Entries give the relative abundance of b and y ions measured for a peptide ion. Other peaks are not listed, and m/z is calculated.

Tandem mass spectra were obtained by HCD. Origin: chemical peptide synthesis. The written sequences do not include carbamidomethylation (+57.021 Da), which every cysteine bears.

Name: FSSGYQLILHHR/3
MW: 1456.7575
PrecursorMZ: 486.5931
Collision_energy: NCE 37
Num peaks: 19
175.119 67 y1
225.122 8 y3++
235.108 18 b2
281.664 3 y4++
312.178 48 y2
338.206 5 y5++
394.748 5 y6++
449.237 69 y3
458.777 2 y7++
540.309 3 y8++
562.321 100 y4
568.820 2 y9++
612.336 7 y10++
655.852 3 y11++
675.405 86 y5
788.489 80 y6
916.548 35 y7
1079.611 2 y8
1136.632 6 y9

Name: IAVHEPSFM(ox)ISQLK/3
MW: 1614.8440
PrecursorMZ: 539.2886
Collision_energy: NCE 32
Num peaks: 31
147.113 22 y1
185.128 24 b2
260.197 23 y2
275.653 2 b5++
284.197 2 b3
294.689 2 y5++
324.179 3 b6++
367.695 4 b7++
368.207 9 y6++
388.255 8 y3
421.256 14 b4
441.229 4 b8++
441.741 12 y7++
475.287 87 y4
514.747 10 b9++
533.784 8 y9++
550.298 51 b5
588.372 100 y5
647.351 5 b6
666.834 18 y11++
716.369 37 y12++
734.383 39 b7
735.407 62 y6
751.887 22 y13++
881.452 39 b8
882.475 23 y7
969.507 4 y8
1028.487 14 b9
1066.560 35 y9
1141.571 1 b10
1195.603 9 y10

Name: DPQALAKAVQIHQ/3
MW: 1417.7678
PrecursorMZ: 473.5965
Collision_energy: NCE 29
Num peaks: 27
147.076 29 y1
213.087 21 b2
263.143 1 y4++
284.135 28 y2
312.677 4 y5++
341.146 16 b3
348.195 1 y6++
362.703 3 b7++
397.219 26 y3
398.222 6 b8++
412.183 17 b4
412.243 16 y7++
447.761 40 y8++
504.303 41 y9++
511.785 1 b10++
525.267 30 b5
539.822 100 y10++
596.304 10 b6
603.851 47 y11++
624.346 20 y5
636.857 2 b12++
652.378 7 y12++
695.383 30 y6
823.478 6 y7
894.504 6 b9
1007.600 2 y9
1022.563 1 b10

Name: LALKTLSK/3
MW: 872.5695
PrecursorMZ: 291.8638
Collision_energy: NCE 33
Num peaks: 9
147.113 40 y1
185.128 16 b2
234.145 100 y2
288.689 4 y5++
345.231 4 y6++
347.229 34 y3
448.277 65 y4
576.372 50 y5
689.456 6 y6

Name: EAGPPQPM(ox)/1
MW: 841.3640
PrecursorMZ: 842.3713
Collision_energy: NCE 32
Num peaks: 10
166.053 7 y1
258.108 3 b3
263.106 100 y2
355.161 4 b4
452.214 12 b5
488.217 14 y4
580.273 41 b6
585.270 59 y5
642.292 18 y6
677.325 3 b7

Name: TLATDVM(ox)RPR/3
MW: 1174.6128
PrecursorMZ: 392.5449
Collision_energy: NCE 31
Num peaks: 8
175.119 9 y1
215.139 22 b2
272.172 13 y2
337.692 22 y5++
395.205 4 y6++
445.729 18 y7++
481.248 100 y8++
537.790 13 y9++